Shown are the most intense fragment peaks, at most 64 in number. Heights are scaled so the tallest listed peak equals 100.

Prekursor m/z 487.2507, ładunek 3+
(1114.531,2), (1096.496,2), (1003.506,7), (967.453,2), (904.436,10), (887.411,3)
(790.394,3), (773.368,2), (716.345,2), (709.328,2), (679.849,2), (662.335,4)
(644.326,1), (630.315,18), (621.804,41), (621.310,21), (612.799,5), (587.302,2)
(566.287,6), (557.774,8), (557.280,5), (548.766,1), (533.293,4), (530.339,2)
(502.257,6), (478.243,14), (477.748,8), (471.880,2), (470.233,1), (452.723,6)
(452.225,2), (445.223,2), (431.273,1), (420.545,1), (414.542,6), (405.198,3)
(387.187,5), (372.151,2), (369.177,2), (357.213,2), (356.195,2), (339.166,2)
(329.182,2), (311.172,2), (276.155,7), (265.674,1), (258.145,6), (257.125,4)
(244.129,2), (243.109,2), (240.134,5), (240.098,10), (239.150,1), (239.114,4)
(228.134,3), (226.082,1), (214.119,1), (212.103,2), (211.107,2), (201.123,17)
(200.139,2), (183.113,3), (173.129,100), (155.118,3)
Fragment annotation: 276.155 y2, 405.198 y3, 533.293 y4, 662.335 y5, 790.394 y6, 904.436 y7, 452.723 y7^2, 1003.506 y8, 502.257 y8^2, 566.287 y9^2, 630.315 y10^2, 420.545 y10^3, 679.849 y11^2, 201.123 b2, 329.182 b3, 258.145 y2-H2O, 387.187 y3-H2O, 644.326 y5-H2O, 773.368 y6-NH3, 887.411 y7-NH3, 1114.531 y9-NH3, 557.280 y9-H2O^2, 557.774 y9-NH3^2, 621.310 y10-H2O^2, 621.804 y10-NH3^2, 183.113 b2-H2O, 311.172 b3-H2O, 173.129 a2, 200.139 internal-VQ-CO, 214.119 internal-VN, 228.134 internal-VQ, 243.109 internal-NQ, 257.125 internal-QQ, 356.195 internal-VQQ, 372.151 internal-NQE, 470.233 internal-QQVN
Possible sequences:
1. TVQQVNQEKQ[+0.9840]EK: 0.99
PTMs: deamidation on Q10 | Share of listed intensity explained: 78% | Bond coverage: 10 of 11 | Order not fixed by the main ion series: E11-K12

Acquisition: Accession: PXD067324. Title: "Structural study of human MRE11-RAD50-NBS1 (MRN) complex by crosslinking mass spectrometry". The sample was obtained from Homo sapiens. Experimental condition: material: purified recombinant MRN complex with ATM and DNA; strain: Expi293F (expression host); treatment: BS3 crosslinking with 80 bp dsDNA, ATP and ATM; extract: in-gel trypsin digest. Digestion protease: trypsin. Measured on Orbitrap Exploris 480. Where isotope peaks gave a fragment's charge, it was converted to its singly charged m/z.